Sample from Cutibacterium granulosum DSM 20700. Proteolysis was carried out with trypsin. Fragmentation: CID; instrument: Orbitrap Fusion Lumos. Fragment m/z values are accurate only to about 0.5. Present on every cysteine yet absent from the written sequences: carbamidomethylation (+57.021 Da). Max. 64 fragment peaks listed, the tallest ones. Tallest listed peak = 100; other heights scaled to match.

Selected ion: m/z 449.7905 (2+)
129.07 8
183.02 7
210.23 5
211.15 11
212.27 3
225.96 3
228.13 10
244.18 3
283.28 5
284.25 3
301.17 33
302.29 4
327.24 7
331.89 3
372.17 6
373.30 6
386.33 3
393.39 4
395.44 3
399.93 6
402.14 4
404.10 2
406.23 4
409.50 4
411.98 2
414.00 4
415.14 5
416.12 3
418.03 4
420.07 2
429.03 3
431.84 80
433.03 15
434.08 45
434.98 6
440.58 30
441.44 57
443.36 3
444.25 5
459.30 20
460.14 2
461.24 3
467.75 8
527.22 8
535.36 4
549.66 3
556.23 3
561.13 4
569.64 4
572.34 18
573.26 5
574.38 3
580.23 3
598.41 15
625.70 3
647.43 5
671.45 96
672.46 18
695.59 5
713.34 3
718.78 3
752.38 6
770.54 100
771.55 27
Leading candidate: KVVISAPGK
Confidence: confident, 99%
Mods: none
Calculated mass: 897.5648 Da
Error: +1.9 ppm
Backbone bonds with an ion: 6 of 8
Species: Cutibacterium granulosum
Measured neutral mass: 897.566 Da
Fragment ions: 129.07 [y1-H2O]; 210.23 [b2-H2O]; 211.15 [b2-NH3]; 228.13 [b2]; 301.17 [y3]; 327.24 [b3]; 372.17 [y4]; 440.58 [precursor-H2O²⁺]; 459.30 [y5]; 460.14 [y5 M+1]; 527.22 [b5]; 572.34 [y6]; 573.26 [y6 M+1]; 598.41 [b6]; 671.45 [y7]; 672.46 [y7 M+1]; 770.54 [y8]; 771.55 [y8 M+1]